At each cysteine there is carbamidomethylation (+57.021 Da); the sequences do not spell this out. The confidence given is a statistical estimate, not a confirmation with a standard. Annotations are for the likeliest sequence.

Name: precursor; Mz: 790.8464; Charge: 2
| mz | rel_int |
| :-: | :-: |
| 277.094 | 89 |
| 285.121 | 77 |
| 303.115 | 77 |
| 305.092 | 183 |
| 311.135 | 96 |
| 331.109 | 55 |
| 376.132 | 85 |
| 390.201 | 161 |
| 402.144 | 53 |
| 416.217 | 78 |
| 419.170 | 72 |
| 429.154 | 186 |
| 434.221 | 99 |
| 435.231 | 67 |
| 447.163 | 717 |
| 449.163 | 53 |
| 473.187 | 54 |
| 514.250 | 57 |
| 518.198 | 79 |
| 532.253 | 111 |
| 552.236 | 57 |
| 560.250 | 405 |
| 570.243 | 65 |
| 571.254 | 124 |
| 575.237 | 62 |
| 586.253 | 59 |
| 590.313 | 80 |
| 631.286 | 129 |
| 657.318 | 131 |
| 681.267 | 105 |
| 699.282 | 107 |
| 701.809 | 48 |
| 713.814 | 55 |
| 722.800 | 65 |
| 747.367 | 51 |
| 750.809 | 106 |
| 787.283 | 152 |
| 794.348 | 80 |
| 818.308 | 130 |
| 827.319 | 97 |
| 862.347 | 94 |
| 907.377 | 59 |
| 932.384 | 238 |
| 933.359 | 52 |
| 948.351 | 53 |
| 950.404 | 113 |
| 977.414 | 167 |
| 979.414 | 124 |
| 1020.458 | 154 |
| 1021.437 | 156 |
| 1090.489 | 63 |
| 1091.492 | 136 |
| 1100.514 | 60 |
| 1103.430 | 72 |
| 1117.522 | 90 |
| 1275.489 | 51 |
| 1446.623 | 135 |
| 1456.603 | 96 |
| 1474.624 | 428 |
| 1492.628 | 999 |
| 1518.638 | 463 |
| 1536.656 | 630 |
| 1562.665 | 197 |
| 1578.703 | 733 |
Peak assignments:
434.22 y4
950.40 y8
1021.44 y9
305.09 b3
376.13 b4
447.16 b5
560.25 b6
631.29 b7
794.35 b8
416.22 y4-18
932.38 y8-18
429.15 b5-18
277.09 a3
419.17 a5
532.25 a6
Hits:
1) SGCAAIAYETVTDAK and an aluminium ion in place of three protons (+23.958 Da), position not fixed by the fragments | 90%
Source protein: Alanine dehydrogenase (CCNA_03689, A0A0H3CC84)
Residues: 110-124
Protein's organism: Caulobacter vibrioides

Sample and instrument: The sample under study is from Caulobacter vibrioides NA1000. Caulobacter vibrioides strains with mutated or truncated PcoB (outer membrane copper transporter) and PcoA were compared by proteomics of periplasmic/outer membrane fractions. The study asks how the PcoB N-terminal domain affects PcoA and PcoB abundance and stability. The sample: strain: NA1000; medium: PYE. Proteins were cut into peptides with trypsin. Measurements were performed with timsTOF Pro as the instrument.